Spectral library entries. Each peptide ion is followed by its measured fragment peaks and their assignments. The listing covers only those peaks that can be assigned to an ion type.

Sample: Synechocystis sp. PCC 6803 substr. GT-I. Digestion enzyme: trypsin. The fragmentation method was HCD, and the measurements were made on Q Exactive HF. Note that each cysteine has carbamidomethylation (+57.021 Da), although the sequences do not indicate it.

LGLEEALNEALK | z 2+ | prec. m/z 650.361
102.055 | 7 = immonium E
129.102 | 7 = y1-H2O
130.086 | 9 = y1-NH3
143.118 | 31 = a2
147.113 | 23 = y1
171.113 | 51 = b2
215.139 | 24 = int. LE-CO
241.082 | 4 = int. EE-H2O
243.134 | 34 = int. LE
244.093 | 6 = int. NE
259.093 | 10 = int. EE
260.197 | 13 = y2
284.197 | 31 = b3
300.155 | 21 = int. GLE
312.119 | 4 = int. EEA-H2O
314.171 | 3 = int. EAL
315.130 | 11 = int. NEA
330.129 | 7 = int. EEA
331.234 | 18 = y3
372.176 | 8 = int. LEE
385.245 | 11 = a4
395.229 | 4 = b4-H2O
413.239 | 14 = b4
428.214 | 10 = int. EALN
429.195 | 8 = int. GLEE
443.215 | 4 = int. LEEA
460.276 | 14 = y4
514.289 | 4 = a5
524.271 | 4 = b5-H2O
542.282 | 4 = b5
556.303 | 3 = y5-H2O
557.298 | 4 = y5-NH3
574.320 | 44 = y5
585.327 | 3 = a6
595.308 | 4 = b6-H2O
613.320 | 7 = b6
687.404 | 44 = y6
758.441 | 77 = y7
869.474 | 12 = y8-H2O
887.483 | 100 = y8
998.515 | 17 = y9-H2O
1016.526 | 89 = y9
1129.609 | 12 = y10
1168.622 | 3 = y11-H2O
1169.620 | 4 = y11-H2O+i
1186.632 | 42 = y11
Assignment confidence: 99%

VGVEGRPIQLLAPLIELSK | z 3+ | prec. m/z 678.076
147.112 | 18 = y1
157.097 | 40 = b2
400.250 | 18 = y7²⁺
453.271 | 10 = int. PLIE
468.767 | 34 = b9²⁺
525.308 | 39 = b10²⁺
589.354 | 12 = y5
787.492 | 52 = y14-NH3²⁺
799.492 | 100 = y7
824.511 | 18 = y15²⁺
870.530 | 52 = y8
889.031 | 45 = y16²⁺
936.528 | 13 = b9
938.564 | 10 = y17²⁺
967.078 | 56 = y18²⁺
1049.610 | 18 = b10
1096.699 | 10 = y10
1233.723 | 12 = b12
Assignment confidence: 99%

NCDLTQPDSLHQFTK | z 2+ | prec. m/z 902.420
147.113 | 4 = y1
247.086 | 5 = a2
248.160 | 6 = y2
258.055 | 4 = b2-NH3
275.081 | 40 = b2
276.065 | 4 = int. CD
373.082 | 4 = b3-NH3
389.148 | 5 = int. CDL
390.108 | 47 = b3
395.229 | 7 = y3
475.197 | 5 = a4
503.191 | 17 = b4
523.289 | 10 = y4
550.261 | 5 = int. PDSLH
586.230 | 10 = b5-H2O
592.293 | 5 = y10-NH3²⁺
604.239 | 10 = b5
660.347 | 12 = y5
678.323 | 10 = int. PDSLHQ
714.287 | 6 = b6-H2O
732.296 | 5 = b6
860.464 | 11 = y7
893.907 | 6 = parent-NH3²⁺
1072.542 | 100 = y9
1182.585 | 5 = y10-H2O
1183.575 | 19 = y10-NH3
1200.608 | 9 = y10
1301.651 | 29 = y11
1414.725 | 6 = y12
1529.758 | 11 = y13
Assignment confidence: 99%

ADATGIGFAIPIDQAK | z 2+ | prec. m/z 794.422
143.118 | 2 = int. GI-CO
159.077 | 2 = a2
171.113 | 2 = int. GI
173.092 | 3 = int. AT
187.071 | 5 = b2
218.150 | 3 = y2
230.114 | 3 = a3
244.093 | 3 = int. DQ
258.109 | 8 = b3
270.108 | 2 = int. DAT-H2O
276.134 | 4 = int. GFA
288.119 | 2 = int. DAT
326.171 | 7 = int. PID
328.198 | 2 = y3-H2O
329.182 | 4 = y3-NH3
341.145 | 5 = b4-H2O
343.197 | 5 = int. ATGI
345.140 | 4 = int. DATG
346.209 | 7 = y3
357.177 | 3 = int. IDQ
359.156 | 5 = b4
388.183 | 2 = a5
389.218 | 3 = int. IGFA
398.167 | 12 = b5-H2O
416.177 | 14 = b5
454.230 | 6 = int. PIDQ
461.235 | 11 = y4
501.267 | 8 = a6
511.251 | 6 = b6-H2O
525.267 | 7 = int. PIDQA
529.262 | 6 = b6
568.271 | 4 = b7-H2O
586.283 | 2 = b7
653.361 | 3 = y6-H2O
654.347 | 3 = y6-NH3
671.372 | 100 = y6
715.338 | 4 = b8-H2O
733.352 | 3 = b8
784.456 | 17 = y7
786.377 | 5 = b9-H2O
804.390 | 4 = b9
855.494 | 20 = y8
899.460 | 3 = b10-H2O
1002.562 | 12 = y9
1059.584 | 56 = y10
1172.667 | 6 = y11
1229.690 | 10 = y12
Assignment confidence: 99%